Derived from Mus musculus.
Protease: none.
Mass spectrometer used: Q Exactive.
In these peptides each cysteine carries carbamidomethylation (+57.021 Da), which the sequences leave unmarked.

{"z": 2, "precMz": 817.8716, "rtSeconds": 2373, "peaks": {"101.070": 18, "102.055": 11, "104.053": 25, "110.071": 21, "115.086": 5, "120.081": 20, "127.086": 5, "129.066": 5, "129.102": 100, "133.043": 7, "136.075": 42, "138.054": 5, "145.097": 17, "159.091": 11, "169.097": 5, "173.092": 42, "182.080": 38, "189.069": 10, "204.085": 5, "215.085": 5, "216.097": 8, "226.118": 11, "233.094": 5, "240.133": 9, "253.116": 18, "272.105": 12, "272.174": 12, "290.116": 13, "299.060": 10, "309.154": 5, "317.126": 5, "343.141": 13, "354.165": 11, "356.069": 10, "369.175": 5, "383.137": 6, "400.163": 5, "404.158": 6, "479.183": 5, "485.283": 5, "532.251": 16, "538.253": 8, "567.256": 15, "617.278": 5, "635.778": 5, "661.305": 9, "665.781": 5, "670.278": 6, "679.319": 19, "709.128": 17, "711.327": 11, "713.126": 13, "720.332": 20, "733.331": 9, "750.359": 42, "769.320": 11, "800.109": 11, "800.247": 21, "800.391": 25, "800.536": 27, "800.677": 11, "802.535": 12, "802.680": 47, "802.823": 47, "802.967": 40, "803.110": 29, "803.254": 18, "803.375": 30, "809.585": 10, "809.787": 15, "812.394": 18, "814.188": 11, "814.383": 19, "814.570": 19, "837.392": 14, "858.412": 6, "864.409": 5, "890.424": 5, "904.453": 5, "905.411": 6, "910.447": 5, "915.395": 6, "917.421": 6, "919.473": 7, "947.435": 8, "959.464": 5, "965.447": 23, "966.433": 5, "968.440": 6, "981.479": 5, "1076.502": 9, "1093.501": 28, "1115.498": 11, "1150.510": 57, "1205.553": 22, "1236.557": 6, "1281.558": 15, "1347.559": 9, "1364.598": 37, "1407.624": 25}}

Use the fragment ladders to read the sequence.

Converting the precursor at m/z 817.8716 (2+) to neutral mass gives 1633.729 Da.

y series, reading in from the C-terminus, initial value water plus a proton (19.018):
y1 182.080: +163.062 = Y
y2 253.116: +71.036 = A
y3 354.165: +101.049 = T
y 670.278: +316.113 = perhaps C(+57.02) + R (order unknown)
Whole peptide (MH+) minus the last y ion: 964.46 = a stretch that the mass alone does not identify

From the N-terminus, the b series, with one proton (1.007) as its origin:
b2 189.069: +188.062 = perhaps G + M, or S + T (order unknown)
b3 290.116: +101.047 = T
b4 404.158: +114.042 = N
b5 532.251: +128.093 = K
b6 679.319: +147.068 = F
b7 750.359: +71.040 = A
b8 837.392: +87.033 = S
b9 965.447: +128.055 = Q
b10 1093.501: +128.054 = Q
b11 1150.510: +57.009 = G
b12 1281.558: +131.048 = M
Subtract the last b ion from the whole peptide (MH+, less water): 335.17 = a stretch that the mass alone does not identify

The steps fix [gap 188.062]TNKFASQQGMTAY, where a mass stands for residues that they leave open.

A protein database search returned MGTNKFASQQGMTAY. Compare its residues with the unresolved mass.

MG weighs 188.062, for the gap of 188.062.
The whole peptide comes to 1633.723 Da, against 1633.729 measured.

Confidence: 99%
Annotated peaks: 101.070 -> Imm-Q; 104.053 -> Imm-M; 120.081 -> Imm-F; 136.075 -> Imm-Y; 182.080 -> y1; 189.069 -> b2; 253.116 -> y2; 272.105 -> b3-H2O; 290.116 -> b3; 317.126 -> int. QGM; 354.165 -> y3; 404.158 -> b4; 532.251 -> b5; 538.253 -> b10-H2O^2; 567.256 -> b11-NH3^2; 661.305 -> b6-H2O; 670.278 -> y6; 679.319 -> b6; 733.331 -> b7-NH3; 750.359 -> b7; 837.392 -> b8; 947.435 -> b9-H2O; 965.447 -> b9; 1093.501 -> b10; 1150.510 -> b11; 1281.558 -> b12; 1364.598 -> b13-H2O